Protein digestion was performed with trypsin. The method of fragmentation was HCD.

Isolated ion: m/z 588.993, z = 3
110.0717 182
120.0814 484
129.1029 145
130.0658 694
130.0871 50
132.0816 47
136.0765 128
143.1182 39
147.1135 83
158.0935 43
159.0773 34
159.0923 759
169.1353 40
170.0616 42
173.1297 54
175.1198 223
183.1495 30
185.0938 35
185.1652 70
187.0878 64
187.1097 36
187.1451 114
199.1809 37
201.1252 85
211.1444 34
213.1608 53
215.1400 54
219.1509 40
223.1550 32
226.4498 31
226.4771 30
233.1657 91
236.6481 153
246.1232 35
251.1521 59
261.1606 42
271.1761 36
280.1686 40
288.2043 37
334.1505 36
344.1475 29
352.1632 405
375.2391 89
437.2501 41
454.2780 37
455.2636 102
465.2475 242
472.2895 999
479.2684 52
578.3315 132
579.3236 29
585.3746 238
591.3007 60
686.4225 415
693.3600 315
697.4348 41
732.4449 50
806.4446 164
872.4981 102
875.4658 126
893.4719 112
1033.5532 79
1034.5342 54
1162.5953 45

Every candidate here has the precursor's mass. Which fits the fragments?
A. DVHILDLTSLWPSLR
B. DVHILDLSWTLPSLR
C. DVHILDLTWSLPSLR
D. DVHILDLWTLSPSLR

B. In terms of matched b and y ions, the counts are 10 for A, 14 for B, 11 for C and 11 for D.

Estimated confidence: 99%
Peaks accounted for: 110.0717 = Imm-H, 158.0935 = y1-NH3, 159.0923 = Imm-W, 173.1297 = internal LS-CO, 175.1198 = y1, 183.1495 = internal LP-CO, 185.0938 = internal PS, 187.1097 = a2, 187.1451 = internal TL-CO, 201.1252 = internal LS, 211.1444 = internal LP, 215.1400 = internal TL, 223.1550 = internal HI-CO, 236.6481 = y4^2+, 251.1521 = internal HI, 271.1761 = y2-NH3, 288.2043 = y2, 334.1505 = b3-H2O, 352.1632 = b3, 375.2391 = y3, 437.2501 = a4, 454.2780 = y4-H2O, 455.2636 = y4-NH3, 465.2475 = b4, 472.2895 = y4, 578.3315 = b5, 585.3746 = y5, 686.4225 = y6, 693.3600 = b6, 806.4446 = b7, 872.4981 = y7, 875.4658 = b8-H2O, 893.4719 = b8, 1162.5953 = b10-H2O